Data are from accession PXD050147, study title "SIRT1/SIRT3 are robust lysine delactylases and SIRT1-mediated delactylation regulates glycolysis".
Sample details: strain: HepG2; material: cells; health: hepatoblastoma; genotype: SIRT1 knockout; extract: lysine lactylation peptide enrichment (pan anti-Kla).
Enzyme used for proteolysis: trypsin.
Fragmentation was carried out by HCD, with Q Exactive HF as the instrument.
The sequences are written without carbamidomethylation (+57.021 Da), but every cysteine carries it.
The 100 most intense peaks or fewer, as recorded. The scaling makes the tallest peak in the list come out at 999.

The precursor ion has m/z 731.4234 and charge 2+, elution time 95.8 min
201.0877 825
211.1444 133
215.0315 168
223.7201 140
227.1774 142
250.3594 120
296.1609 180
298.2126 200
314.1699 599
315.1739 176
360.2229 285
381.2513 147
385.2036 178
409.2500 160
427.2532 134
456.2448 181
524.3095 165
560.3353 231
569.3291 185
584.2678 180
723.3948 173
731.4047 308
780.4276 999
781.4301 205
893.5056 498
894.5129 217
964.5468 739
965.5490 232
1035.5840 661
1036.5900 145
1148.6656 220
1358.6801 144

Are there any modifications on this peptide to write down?
Yes, this peptide has lactylation on K10.

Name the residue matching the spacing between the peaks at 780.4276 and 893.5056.
The interval measures 113.0780 and matches leucine or isoleucine (L/I), residue mass 113.0841.

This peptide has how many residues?
13 amino acid residues.

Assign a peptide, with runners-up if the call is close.
EALLAALGYK[Lactyl]NVK
Reliability: 0.90
Alternatives: -

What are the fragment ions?
y(3) 360.22
y(4) 560.34
y(5) 723.39
y(6) 780.43
y(7) 893.51
y(8) 964.55
y(9) 1035.58
y(10) 1148.67
b(2) 201.09
b(3) 314.17
b(4) 427.25
b(6) 569.33
b(3)-H2O 296.16
b(4)-H2O 409.25
internal ALL 298.21
b(3) iso1 315.17
y(6) iso1 781.43
y(7) iso1 894.51
y(8) iso1 965.55
y(9) iso1 1036.59

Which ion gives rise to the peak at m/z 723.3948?
m/z 723.3948 represents y(5), namely the last 5 residues (YKNVK), charge 1+.

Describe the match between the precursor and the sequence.
The calculated m/z equals 731.4192; accordingly, the error equals +5.7 ppm.